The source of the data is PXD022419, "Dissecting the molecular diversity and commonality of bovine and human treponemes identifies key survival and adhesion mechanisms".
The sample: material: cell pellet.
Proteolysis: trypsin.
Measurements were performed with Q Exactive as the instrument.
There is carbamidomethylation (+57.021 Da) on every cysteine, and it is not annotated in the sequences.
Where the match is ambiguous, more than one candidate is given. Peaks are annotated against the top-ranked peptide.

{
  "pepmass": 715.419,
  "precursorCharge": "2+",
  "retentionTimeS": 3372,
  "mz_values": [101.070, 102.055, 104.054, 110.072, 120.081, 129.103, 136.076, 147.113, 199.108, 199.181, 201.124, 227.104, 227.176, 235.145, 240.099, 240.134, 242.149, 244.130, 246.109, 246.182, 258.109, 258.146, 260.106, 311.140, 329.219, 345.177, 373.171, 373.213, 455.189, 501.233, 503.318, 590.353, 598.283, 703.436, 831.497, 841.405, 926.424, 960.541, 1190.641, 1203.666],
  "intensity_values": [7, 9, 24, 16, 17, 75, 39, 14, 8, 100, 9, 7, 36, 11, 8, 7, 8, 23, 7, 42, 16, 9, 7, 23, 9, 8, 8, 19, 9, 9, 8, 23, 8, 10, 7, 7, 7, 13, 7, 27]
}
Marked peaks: 246.182: y(2), 503.318: y(5), 590.353: y(6), 703.436: y(7), 831.497: y(8), 960.541: y(9), 1203.666: y(12), 227.176: b(2), 199.181: a(2), 240.134: LSG-H2O internal, 244.130: SGV internal, 246.109: SSA internal, 258.146: LSG internal, 345.177: SSAV internal, 373.171: SGVE internal, 101.070: immonium Q, 102.055: immonium E
Sequence: LLSGVEQISSAVKV
Est. probability: 99%
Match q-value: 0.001; Source protein: Chaperonin GroEL (groEL, A0AA87TFM2); Protein positions: 15-28; Order not shown by the fragments: S3-V5, S10-V12, K13-V14